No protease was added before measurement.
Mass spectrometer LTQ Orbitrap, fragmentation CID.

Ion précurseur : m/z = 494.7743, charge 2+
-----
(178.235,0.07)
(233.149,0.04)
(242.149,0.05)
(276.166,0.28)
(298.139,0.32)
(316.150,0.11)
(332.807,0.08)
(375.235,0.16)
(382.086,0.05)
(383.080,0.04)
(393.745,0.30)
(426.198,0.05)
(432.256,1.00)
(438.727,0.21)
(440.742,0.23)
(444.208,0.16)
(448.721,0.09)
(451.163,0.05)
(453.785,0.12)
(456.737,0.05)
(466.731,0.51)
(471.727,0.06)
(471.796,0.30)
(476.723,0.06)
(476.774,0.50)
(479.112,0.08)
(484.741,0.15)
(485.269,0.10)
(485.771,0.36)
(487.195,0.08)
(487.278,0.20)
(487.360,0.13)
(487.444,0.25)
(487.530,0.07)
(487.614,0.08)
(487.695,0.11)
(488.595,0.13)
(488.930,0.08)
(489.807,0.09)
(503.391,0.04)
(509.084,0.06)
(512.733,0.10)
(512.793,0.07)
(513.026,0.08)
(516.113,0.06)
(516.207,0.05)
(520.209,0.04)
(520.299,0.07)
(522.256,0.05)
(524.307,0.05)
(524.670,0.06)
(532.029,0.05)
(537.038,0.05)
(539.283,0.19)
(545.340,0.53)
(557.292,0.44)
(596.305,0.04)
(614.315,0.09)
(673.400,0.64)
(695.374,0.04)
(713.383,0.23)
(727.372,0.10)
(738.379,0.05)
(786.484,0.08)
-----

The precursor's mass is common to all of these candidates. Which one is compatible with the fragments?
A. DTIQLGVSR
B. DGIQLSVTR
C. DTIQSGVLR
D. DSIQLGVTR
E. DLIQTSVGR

D fits best. Totals of matched b and y ions: 0 for A, 4 for B, 0 for C, 12 for D and 0 for E.

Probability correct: 99%
What each peak is:
- int(IQ), 242.149
- y2, 276.166
- b3-H2O, 298.139
- b3, 316.150
- y3, 375.235
- y7^2, 393.745
- b4-H2O, 426.198
- y4, 432.256
- b4, 444.208
- parent-H2O^2, 485.771
- b5-H2O, 539.283
- y5, 545.340
- b5, 557.292
- b6-H2O, 596.305
- b6, 614.315
- y6, 673.400
- b7-H2O, 695.374
- b7, 713.383
- y7, 786.484